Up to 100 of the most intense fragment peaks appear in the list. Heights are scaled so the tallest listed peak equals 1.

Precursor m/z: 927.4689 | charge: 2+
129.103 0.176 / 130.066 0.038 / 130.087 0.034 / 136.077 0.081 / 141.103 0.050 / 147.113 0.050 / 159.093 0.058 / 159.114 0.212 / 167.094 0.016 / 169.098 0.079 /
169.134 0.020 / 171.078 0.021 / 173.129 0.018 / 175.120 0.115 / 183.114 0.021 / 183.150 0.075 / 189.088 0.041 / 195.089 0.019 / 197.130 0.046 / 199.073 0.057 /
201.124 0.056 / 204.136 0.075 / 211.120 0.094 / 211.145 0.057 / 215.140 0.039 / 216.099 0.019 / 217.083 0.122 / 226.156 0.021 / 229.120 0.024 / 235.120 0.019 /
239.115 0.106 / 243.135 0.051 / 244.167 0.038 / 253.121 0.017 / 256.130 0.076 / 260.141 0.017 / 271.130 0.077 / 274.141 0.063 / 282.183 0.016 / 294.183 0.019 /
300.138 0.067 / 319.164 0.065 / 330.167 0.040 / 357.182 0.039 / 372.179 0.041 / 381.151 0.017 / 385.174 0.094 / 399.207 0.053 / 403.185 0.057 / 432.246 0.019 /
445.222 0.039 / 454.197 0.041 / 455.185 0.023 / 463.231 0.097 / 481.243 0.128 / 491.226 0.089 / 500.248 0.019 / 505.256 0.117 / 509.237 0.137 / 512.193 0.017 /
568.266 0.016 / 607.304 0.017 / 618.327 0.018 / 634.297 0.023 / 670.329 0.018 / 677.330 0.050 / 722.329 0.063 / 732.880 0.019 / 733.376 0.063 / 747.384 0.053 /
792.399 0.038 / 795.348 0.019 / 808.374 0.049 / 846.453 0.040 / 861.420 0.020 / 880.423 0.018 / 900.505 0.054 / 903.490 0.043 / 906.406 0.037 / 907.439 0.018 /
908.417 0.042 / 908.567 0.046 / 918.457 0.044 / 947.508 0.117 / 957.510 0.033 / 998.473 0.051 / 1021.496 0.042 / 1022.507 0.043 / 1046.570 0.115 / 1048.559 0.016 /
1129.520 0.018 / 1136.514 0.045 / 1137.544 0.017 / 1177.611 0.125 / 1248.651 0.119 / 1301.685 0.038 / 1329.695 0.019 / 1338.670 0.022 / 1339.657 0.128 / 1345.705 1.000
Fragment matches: 141.10 -> internal PA-CO, 169.10 -> internal PA, 173.13 -> internal VT-CO, 175.12 -> y1, 183.11 -> internal VT-H2O, 189.09 -> internal DT-CO, 199.07 -> internal DT-H2O, 201.12 -> internal VT, 211.12 -> internal TH-CO, 217.08 -> internal DT, 235.12 -> internal HP, 239.12 -> internal TH, 243.14 -> a2, 253.12 -> b2-H2O, 271.13 -> b2, 300.14 -> internal PAM, 372.18 -> b3, 399.21 -> internal PAMV, 445.22 -> b8-H2O++, 481.24 -> a4, 491.23 -> b4-H2O, 505.26 -> y5, 509.24 -> b4, 634.30 -> y6, 677.33 -> b6, 732.88 -> y14-H2O++, 733.38 -> y14-NH3++, 747.38 -> y7, 792.40 -> y15++, 808.37 -> b7, 846.45 -> y8, 907.44 -> b8, 918.46 -> precursor-H2O++, 947.51 -> y9, 1046.57 -> y10, 1177.61 -> y11, 1248.65 -> y12, 1345.71 -> y13
Proposed peptide: (+42.01)-LDTHPAMVTVLEMGAAR 0.85
Formula: C79H132N22O25S2; Cleavages seen: 12 of 16; From protein: Heat shock protein 75 kDa, mitochondrial (TRAP1, Q12931); Location: 603-619; Taxon: Homo sapiens; Neutral mass: 1852.923 Da; Residues the ladder does not order: L1-D2, M13-A16

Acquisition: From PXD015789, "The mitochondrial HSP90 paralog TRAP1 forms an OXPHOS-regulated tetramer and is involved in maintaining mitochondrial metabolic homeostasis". Sample source (organism): Homo sapiens. Experimental condition: strain: HEK293T; material: mitochondrial lysate pull-down; treatment: bait: TRAP1 wild type. Cleaved with trypsin. For these measurements the instrument was Q Exactive and fragmentation was done by HCD.